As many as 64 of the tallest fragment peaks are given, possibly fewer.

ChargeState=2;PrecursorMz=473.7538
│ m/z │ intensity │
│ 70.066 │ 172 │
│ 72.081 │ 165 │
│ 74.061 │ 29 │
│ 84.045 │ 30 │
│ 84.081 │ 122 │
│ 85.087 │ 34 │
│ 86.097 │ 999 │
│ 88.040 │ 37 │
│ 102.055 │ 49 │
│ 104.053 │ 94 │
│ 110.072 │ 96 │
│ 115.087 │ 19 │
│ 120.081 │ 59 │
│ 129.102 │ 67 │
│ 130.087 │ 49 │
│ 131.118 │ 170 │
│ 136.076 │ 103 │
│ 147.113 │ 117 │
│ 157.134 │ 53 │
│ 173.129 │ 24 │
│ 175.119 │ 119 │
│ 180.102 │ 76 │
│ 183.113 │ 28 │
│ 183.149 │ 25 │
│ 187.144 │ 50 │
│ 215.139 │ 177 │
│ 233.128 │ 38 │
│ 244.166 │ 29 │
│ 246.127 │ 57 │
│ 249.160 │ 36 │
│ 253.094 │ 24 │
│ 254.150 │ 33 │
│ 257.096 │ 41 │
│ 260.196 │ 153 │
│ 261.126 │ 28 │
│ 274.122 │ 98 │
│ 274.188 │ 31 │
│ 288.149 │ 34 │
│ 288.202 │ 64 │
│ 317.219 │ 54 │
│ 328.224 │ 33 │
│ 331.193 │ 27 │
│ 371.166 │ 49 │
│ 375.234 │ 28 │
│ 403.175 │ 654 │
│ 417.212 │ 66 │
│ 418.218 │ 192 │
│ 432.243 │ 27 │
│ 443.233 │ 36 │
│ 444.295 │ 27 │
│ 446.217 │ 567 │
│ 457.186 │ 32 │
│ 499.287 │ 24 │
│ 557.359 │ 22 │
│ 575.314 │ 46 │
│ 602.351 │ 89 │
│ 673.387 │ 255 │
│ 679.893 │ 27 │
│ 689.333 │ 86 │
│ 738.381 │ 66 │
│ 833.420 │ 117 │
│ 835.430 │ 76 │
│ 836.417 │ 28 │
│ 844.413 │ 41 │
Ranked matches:
#1 LC[Carbamidomethyl]AGIDGIK, probability 99%
Chemical formula: C40H71N11O13S | Monoisotopic mass: 945.4954 Da | Precursor mass error: -2.4 ppm | Share of listed intensity explained: 37% | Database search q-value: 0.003 | Source protein: Glutamine synthetase (glnA, P77961) | Taxon: Synechocystis sp. | Neutral mass: 945.493 Da | Order taken from the database: G4-I5
What each peak is: {"84.081": "imm. K-NH3", "86.097": "imm. L/I", "88.040": "imm. D", "129.102": "y1-H2O", "130.087": "y1-NH3", "147.113": "y1", "246.127": "a2", "260.196": "y2", "274.122": "b2", "317.219": "y3", "417.212": "y8 2+", "432.243": "y4", "602.351": "y6", "673.387": "y7", "833.420": "y8"}

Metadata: Source species: Synechocystis sp. PCC 6803 substr. GT-S. Sample details: treatment: BS3 chemical cross-linking. Proteolysis: trypsin. Instrument | Q Exactive HF.